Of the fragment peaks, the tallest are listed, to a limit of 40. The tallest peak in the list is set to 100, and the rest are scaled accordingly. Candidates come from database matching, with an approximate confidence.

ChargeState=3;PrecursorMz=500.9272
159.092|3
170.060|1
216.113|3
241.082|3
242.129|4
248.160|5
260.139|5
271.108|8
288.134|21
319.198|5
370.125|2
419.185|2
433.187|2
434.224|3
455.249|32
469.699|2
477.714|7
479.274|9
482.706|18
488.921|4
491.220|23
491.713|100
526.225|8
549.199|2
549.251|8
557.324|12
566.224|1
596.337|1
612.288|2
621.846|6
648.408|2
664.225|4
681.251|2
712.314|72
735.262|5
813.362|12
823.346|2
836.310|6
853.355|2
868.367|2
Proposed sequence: EEERPPDFQLLK (confidence 0.90)
Modified residues: none
Intensity explained: 35%
Bonds covered: 4 of 11
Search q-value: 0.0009
Precursor neutral mass: 1499.760 Da
Residues whose order the peaks leave open: P5-D7, F8-K12
Assigned peaks:
m/z 648.408: y5
m/z 479.274: y8++
m/z 557.324: y9++
m/z 621.846: y10++
m/z 241.082: b2-H2O
m/z 370.125: b3-H2O
m/z 526.225: b4-H2O
m/z 491.713: b8-H2O++
m/z 612.288: b10-H2O++

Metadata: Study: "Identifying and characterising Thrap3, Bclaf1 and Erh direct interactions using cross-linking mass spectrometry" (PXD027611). Species sampled: Mus musculus. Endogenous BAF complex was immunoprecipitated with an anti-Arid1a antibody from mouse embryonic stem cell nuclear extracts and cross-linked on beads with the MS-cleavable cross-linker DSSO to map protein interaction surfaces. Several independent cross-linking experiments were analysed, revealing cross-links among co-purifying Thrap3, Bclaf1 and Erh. Sample details: strain: mouse embryonic stem cells; material: nuclear extract; treatment: DSSO cross-linking; extract: anti-ARID1A immunoprecipitation, high-pH reversed-phase fractionated. Proteins were subjected to digestion with trypsin. The peptide ions were fragmented by CID; the mass spectrometer was Orbitrap Fusion Lumos.